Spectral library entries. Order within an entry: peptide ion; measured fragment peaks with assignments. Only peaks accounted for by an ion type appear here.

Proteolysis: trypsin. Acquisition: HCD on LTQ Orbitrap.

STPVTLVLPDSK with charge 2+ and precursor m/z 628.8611
129.102 651 y1-H2O
130.087 195 y1-NH3
147.113 345 y1
161.091 110 a2
189.087 294 b2
234.146 488 y2
268.130 123 b3-H2O
286.138 100 b3
298.177 239 internal TPV
411.260 177 internal PVTL
446.227 801 y4
525.816 180 y10-H2O^2+
534.822 147 y10^2+
535.321 150 y10^2+ M+1
559.311 337 y5
658.383 366 y6
771.476 278 y7
872.507 999 y8
971.587 193 y9
1068.637 169 y10
ID confidence: 99%

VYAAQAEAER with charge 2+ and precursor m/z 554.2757
136.076 999 Y immonium
143.083 72 internal AA
158.093 86 y1-NH3
175.120 266 y1
200.102 66 internal AQ
235.144 704 a2
263.140 331 b2
334.177 220 b3
375.200 75 y3
504.241 72 y4
575.279 222 y5
686.313 81 y6-NH3
703.343 237 y6
774.376 319 y7
845.413 836 y8
1008.479 183 y9
ID confidence: 99%

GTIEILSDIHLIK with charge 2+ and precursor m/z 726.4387
129.102 172 y1-H2O
130.087 119 y1-NH3
131.082 117 a2
147.113 263 y1
159.076 138 b2
254.151 867 b3-H2O
260.198 123 y2
272.162 238 b3
314.207 102 internal ILS
356.221 107 internal IEI
373.209 237 a4
373.276 93 y3
383.194 184 b4-H2O
401.203 569 b4
496.275 155 b5-H2O
510.338 230 y4
514.286 176 b5
623.426 259 y5
738.449 100 y6
825.484 662 y7
938.573 999 y8
1051.652 518 y9
1180.686 342 y10
ID confidence: 90%

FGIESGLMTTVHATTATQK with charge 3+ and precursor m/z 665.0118
120.081 999 F immonium
129.102 371 y1-H2O
130.086 175 y1-NH3
147.113 362 y1
177.102 89 a2
205.098 257 b2
258.145 222 y2-NH3
318.184 90 b3
358.211 128 y3-H2O
359.196 95 y3-NH3
429.235 71 y8^2+
534.262 83 b5
645.332 217 y12^2+
720.392 130 y7
730.384 111 y14^2+
773.900 271 y15^2+
829.428 245 y16-H2O^2+
838.426 78 y16^2+
857.448 208 y8
923.966 73 b18^2+
956.528 116 y9
1057.568 173 y10
1158.616 144 y11
ID confidence: 99%

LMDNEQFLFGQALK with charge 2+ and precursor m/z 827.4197
120.081 553 F immonium
129.103 513 y1-H2O
147.114 398 y1
217.138 898 a2
245.131 334 b2
260.196 242 y2
516.312 779 y5
663.381 534 y6
776.465 344 y7
923.531 999 y8
1051.587 438 y9
ID confidence: 99%